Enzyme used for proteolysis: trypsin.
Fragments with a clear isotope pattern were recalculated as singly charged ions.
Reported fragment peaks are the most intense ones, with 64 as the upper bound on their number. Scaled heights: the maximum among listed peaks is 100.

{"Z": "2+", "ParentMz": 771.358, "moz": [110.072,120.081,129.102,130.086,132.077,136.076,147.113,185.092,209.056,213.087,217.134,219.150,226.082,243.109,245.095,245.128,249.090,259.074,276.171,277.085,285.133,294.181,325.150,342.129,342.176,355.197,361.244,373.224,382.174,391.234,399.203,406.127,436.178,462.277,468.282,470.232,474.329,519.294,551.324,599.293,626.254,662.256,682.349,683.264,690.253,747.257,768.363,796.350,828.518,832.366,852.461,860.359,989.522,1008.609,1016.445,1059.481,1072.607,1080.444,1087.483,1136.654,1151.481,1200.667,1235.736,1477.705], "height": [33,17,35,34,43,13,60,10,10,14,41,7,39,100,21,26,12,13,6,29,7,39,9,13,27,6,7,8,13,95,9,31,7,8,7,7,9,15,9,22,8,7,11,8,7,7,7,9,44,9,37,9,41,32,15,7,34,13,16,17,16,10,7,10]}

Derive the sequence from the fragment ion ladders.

In neutral form, the 2+ precursor at m/z 771.358 has a mass of 1540.701 Da.

y series | from C-terminus | start H2O + H+ (19.018):
y1 147.113: +128.095 = K
y2 294.181: +147.068 = F
y3 391.234: +97.053 = P
y(n) 519.294: +128.060 = a gap, perhaps Q, or A + G
y(n) 682.349: +163.055 = Y
y(n) 852.461: +170.112 = a gap, perhaps A + V, or G + L/I
y(n) 989.522: +137.061 = H
Intact peptide (MH+) less the final y ion: 552.19 = residues not identified by this step

Series: b; read from: N-terminus; start: a proton (1.007):
b2 277.085: +276.078 = a gap, perhaps E + M(+15.99)
b3 406.127: +129.042 = E
b5 690.253: +284.126 = a gap, perhaps F + H
b7 860.359: +170.106 = a gap, perhaps A + V, or G + L/I
b9 1080.444: +220.085 = a gap, perhaps G + Y
b10 1151.481: +71.037 = A
(MH+ - H2O) less the final b ion: 372.22 = residues not identified by this step

Between the cleavages of b 406.127 and y 989.522, by the precursor mass: 147.07 = F
Between the cleavages of b 1080.444 and y 519.294, by the precursor mass: 57.02 = G

That gives <gap 276.078>EFH<gap 170.106>YGAPFK; these steps do not settle the rest.

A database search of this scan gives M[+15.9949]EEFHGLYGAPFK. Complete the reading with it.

The gap of 276.078 is M[+15.9949]E, calculated 276.078.
The gap of 170.106 is GL, calculated 170.106.
Peptide mass: 1540.702 Da (calculated).

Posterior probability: 99%
Assigned peaks: 147.113: y1 +K | 294.181: y2 +F | 391.234: y3 +P | 519.294: y5 +GA | 682.349: y6 +Y | 852.461: y8 +GL | 989.522: y9 +H | 277.085: b2 +M[+15.9949]E | 406.127: b3 +E | 690.253: b5 +FH | 860.359: b7 +GL | 1080.444: b9 +YG | 1151.481: b10 +A | 129.102: y1-H2O | 130.086: y1-NH3 | 276.171: y2-H2O | 373.224: y3-H2O | 213.087: b2-CH4SO | 259.074: b2-H2O | 342.129: b3-CH4SO | 626.254: b5-CH4SO | 1016.445: b9-CH4SO | 1087.483: b10-CH4SO | 249.090: a2 | 662.256: a5 | 832.366: a7 | 217.134: PF-CO internal | 245.128: PF internal | 285.133: FH internal | 110.072: imm. H | 120.081: imm. F | 136.076: imm. Y